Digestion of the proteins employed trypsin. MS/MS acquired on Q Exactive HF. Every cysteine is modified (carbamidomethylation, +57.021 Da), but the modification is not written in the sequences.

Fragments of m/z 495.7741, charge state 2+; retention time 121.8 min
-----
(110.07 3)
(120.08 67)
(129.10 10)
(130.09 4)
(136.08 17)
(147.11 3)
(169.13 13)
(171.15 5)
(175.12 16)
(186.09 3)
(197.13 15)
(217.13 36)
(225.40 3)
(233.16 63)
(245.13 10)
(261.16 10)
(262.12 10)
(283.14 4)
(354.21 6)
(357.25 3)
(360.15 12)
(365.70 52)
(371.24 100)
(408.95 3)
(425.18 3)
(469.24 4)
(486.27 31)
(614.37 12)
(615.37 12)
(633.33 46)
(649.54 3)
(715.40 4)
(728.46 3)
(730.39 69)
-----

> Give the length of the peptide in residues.
8 residues long.

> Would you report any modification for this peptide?
No reportable modification.

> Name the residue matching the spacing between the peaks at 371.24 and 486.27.
The spacing of 115.03 matches aspartate (D), whose residue mass is 115.03.

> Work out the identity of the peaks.
mz,ion
175.12,y1
371.24,y3
486.27,y4
633.33,y5
730.39,y6
365.70,y6(2+)
261.16,b2
354.21,y3-17
469.24,y4-17
233.16,a2
169.13,internal-PV-28
197.13,internal-PV
217.13,internal-PF-28
245.13,internal-PF
360.15,internal-PFD
120.08,immonium F

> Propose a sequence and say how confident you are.
FIPFDPVR
Chance of being right: 99%
Alternatives: none

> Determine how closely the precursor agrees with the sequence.
The theoretical value, m/z 495.7740, yields a relative error of +0.2 ppm.

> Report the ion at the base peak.
Ion: y3. m/z: 371.24. Corresponds to the last 3 residues (PVR), charge 1+.